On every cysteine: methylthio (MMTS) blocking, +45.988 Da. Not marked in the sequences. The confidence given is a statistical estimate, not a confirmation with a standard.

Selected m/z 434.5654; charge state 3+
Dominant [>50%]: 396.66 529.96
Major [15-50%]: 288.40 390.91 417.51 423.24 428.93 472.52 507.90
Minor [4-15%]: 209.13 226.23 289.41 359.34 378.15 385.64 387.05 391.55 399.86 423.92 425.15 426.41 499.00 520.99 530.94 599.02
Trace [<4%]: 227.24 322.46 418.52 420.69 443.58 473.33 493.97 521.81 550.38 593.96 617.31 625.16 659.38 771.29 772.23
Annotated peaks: 226.23: b2-H2O; 288.40: y2; 359.34: b3; 387.05: b6++; 396.66: y9+++; 417.51: y3; 418.52: y3 M+1; 428.93: precursor-H2O+++; 443.58: b7++; 472.52: y7++; 499.00: b8-H2O++; 507.90: b8++; 529.96: y8++; 593.96: y9++; 659.38: y5
Proposed peptide: DKDRQELELR
Reliability: very high, 99%
PTMs: none
Backbone bonds with an ion: 7 of 9
Species: Bemisia tabaci
Residues whose order the peaks leave open: R4-Q5, L9-R10

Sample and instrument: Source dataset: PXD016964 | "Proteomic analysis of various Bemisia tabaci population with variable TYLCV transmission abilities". Sampled organism(s): Bemisia tabaci. enzyme=trypsin. Instrument used: LTQ Orbitrap Velos. The fragment scans are low resolution (about ±0.5 m/z).